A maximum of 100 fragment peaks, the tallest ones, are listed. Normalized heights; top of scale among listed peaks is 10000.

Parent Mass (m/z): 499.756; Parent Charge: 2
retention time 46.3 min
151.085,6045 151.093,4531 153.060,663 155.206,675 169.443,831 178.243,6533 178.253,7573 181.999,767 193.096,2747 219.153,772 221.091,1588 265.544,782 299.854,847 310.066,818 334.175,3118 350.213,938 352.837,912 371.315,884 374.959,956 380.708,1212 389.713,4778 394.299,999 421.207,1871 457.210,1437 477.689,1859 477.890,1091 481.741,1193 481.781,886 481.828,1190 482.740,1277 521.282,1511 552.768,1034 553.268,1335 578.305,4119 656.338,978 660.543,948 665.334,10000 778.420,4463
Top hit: GYLSGFQAR (90%)
Modified residues: none | Molecular formula: C45H67N13O13 | Monoisotopic mass: 997.4981 Da | Matched intensity: 42% | Bond coverage: 4 of 8 | Neutral mass: 997.497 Da
Fragment matches:
a2: 193.096
b2: 221.091
b3: 334.175
y7-18^2: 380.708
y7^2: 389.713
b4: 421.207
y4: 521.282
y5: 578.305
y6: 665.334
y7: 778.420

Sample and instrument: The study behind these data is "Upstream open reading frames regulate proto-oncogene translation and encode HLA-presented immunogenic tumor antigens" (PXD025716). Species: Homo sapiens. Note that the peptides were measured with no protease digestion. Note that fragmentation was by CID.